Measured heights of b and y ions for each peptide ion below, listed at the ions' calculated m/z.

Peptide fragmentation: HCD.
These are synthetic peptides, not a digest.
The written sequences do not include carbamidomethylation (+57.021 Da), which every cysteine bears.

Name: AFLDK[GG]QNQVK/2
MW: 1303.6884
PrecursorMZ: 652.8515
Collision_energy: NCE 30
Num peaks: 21
147.113 31 y1
219.113 85 b2
246.181 22 y2
332.197 8 b3
374.240 7 y3
429.743 9 y6^2
447.224 6 b4
466.235 5 b7^2
487.257 19 y7^2
488.283 29 y4
543.799 58 y8^2
616.341 36 y5
617.333 24 y9^2
689.362 5 b5
817.420 5 b6
858.479 41 y6
931.463 3 b7
973.506 100 y7
1059.522 4 b8
1086.590 59 y8
1158.590 7 b9

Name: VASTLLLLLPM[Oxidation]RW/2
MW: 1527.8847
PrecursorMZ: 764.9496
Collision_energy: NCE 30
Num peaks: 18
171.113 15 b2
205.097 8 y1
258.145 6 b3
359.193 4 b4
361.198 5 y2
472.277 13 b5
508.234 2 y3
585.361 16 b6
605.286 100 y4
698.445 11 b7
718.370 59 y5
811.529 5 b8
831.455 53 y6
944.539 47 y7
1057.623 36 y8
1170.707 7 y9
1271.754 3 y10
1358.786 3 y11

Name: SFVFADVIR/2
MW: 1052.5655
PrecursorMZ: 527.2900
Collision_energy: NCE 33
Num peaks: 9
175.119 10 y1
235.108 55 b2
288.203 3 y2
334.176 10 b3
387.271 16 y3
502.298 13 y4
573.336 39 y5
720.404 100 y6
819.472 63 y7

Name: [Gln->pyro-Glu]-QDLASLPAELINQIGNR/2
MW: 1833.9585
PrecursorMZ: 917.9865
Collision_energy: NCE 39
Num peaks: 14
175.119 14 y1
289.162 4 y2
340.150 50 b3
346.183 16 y3
459.267 13 y4
498.219 9 b5
587.326 8 y5
701.369 18 y6
814.453 14 y7
927.537 17 y8
1056.580 12 y9
1127.617 8 y10
1224.670 100 y11
1337.754 4 y12

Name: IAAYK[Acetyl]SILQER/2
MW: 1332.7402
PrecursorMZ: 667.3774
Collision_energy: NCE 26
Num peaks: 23
175.119 8 y1
185.128 34 b2
256.166 28 b3
304.162 12 y2
419.229 6 b4
432.220 26 y3
458.267 15 y7^2
539.798 39 y8^2
545.304 34 y4
575.317 35 y9^2
589.334 13 b5
610.835 11 y10^2
658.388 27 y5
676.366 4 b6
745.420 100 y6
789.451 5 b7
902.535 3 b8
915.526 50 y7
1030.593 1 b9
1078.589 28 y8
1149.626 31 y9
1159.636 1 b10
1220.663 8 y10

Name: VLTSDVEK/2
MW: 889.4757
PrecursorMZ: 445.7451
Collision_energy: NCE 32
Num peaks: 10
147.113 7 y1
213.160 23 b2
276.155 19 y2
314.207 1 b3
375.224 12 y3
490.251 8 y4
516.266 2 b5
577.283 16 y5
678.330 100 y6
791.415 23 y7

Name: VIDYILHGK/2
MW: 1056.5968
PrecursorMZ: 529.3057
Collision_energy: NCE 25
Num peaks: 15
204.134 10 y2
213.160 63 b2
328.187 22 b3
341.193 17 y3
365.716 2 y6^2
423.229 13 y7^2
454.277 15 y4
479.771 28 y8^2
491.250 6 b4
567.361 12 y5
604.334 3 b5
730.425 16 y6
845.452 100 y7
854.477 2 b7
958.536 9 y8

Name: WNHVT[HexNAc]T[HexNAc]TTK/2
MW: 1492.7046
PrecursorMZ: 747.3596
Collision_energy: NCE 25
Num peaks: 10
147.113 11 y1
248.160 15 y2
301.130 54 b2
438.188 100 b3
537.257 71 b4
597.298 97 y7^2
654.320 13 y8^2
957.462 55 y5
1056.531 42 y6
1193.590 11 y7

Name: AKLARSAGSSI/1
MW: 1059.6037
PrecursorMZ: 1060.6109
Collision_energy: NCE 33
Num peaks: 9
200.139 29 b2
313.223 29 b3
384.261 18 b4
540.362 100 b5
627.394 24 b6
698.431 18 b7
748.395 12 y8
842.484 18 b9
929.516 41 b10